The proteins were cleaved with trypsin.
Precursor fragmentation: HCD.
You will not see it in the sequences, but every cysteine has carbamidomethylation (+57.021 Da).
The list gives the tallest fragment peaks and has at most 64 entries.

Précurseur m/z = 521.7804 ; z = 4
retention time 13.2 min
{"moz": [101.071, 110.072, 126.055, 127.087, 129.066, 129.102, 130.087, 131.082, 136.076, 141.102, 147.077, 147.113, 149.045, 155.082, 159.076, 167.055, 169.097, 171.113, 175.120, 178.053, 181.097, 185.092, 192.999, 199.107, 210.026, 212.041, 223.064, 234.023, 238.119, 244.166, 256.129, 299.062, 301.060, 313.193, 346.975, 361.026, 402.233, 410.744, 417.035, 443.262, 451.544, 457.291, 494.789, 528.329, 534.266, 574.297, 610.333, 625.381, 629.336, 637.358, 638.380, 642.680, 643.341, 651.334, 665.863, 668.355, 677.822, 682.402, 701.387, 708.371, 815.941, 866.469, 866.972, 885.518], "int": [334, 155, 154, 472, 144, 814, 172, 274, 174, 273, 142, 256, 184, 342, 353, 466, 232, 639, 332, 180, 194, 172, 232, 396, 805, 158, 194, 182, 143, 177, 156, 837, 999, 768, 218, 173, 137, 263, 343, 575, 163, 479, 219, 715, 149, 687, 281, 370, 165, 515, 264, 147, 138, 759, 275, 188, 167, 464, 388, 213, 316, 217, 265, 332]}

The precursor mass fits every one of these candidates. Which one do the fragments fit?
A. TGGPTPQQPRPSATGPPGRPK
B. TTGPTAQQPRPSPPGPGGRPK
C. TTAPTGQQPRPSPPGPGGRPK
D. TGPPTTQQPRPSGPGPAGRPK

D; TGPPTTQQPRPSGPGPAGRPK.

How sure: 99%
Annotated peaks:
y1 147.113
y2 244.166
y4 457.291
y5 528.329
y6 625.381
y6^2 313.193
y7 682.402
y13^2 637.358
y14^2 701.387
y16^2 815.941
y17^2 866.469
y18^3 610.333
y19^3 642.680
b2 159.076
b3 256.129
y1-18 129.102
y1-17 130.087
b3-18 238.119
a2 131.082
imm. Q 101.071
y17^2 M+1 866.972